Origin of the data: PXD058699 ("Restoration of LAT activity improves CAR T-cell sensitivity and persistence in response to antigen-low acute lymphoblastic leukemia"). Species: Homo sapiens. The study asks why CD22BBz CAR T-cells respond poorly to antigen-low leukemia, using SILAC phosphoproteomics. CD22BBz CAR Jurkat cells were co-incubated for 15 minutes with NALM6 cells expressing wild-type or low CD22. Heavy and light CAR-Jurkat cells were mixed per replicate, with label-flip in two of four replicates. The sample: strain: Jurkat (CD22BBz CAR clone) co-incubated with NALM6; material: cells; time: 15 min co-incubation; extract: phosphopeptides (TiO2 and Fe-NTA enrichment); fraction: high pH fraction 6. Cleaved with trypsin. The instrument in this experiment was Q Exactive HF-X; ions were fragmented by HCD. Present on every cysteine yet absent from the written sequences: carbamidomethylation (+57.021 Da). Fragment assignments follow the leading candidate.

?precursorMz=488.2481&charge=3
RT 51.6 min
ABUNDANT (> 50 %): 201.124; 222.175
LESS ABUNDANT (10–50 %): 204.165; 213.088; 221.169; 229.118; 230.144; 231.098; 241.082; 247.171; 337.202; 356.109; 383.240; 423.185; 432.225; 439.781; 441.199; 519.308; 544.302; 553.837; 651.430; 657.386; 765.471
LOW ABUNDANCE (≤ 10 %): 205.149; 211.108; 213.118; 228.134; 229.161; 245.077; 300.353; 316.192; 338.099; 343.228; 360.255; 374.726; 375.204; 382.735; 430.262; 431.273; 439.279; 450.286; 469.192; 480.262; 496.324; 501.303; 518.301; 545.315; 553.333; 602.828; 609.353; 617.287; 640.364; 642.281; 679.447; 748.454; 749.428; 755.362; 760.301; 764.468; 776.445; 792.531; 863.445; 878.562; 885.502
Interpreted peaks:
ion	m/z
y2	222.175
y3	337.202
y4	450.286
y5	617.287
y6(2+)	375.204
y7	863.445
y7(2+)	432.225
y9(2+)	545.315
y10(2+)	602.828
y2-H2O	204.165
y2-NH3	205.149
y5-H3PO4	519.308
y6-H3PO4	651.430
y7-H3PO4	765.471
y7-H3PO4(2+)	383.240
y8-H3PO4	878.562
y8-H3PO4(2+)	439.781
y8-NH3(2+)	480.262
y9-H3PO4(2+)	496.324
y10-H3PO4(2+)	553.837
b2-H2O	241.082
b3-H2O	356.109
b4-H2O	469.192
a2	231.098
DI-CO internal	201.124
LN internal	228.134
DI internal	229.118
ED internal	245.077
NK[Label:2H(4)] internal	247.171
LNK[Label:2H(4)] internal	360.255
Possible identities: {"EEDILNK[Label:2H(4)]S[Phospho]LDAK[Label:2H(4)]": 0.99}
PTMs: a SILAC label on K7, phosphorylation on S8 and a SILAC label on K12 | Molecular formula: C58H92[2H]8N15O26P | Calculated monoisotopic mass: 1461.7204 Da | Precursor mass error: +1.4 ppm | Intensity explained: 67% | Bond coverage: 8 of 11 | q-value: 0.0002 | Measured neutral mass: 1461.722 Da | Residues the ladder does not order: A11-K12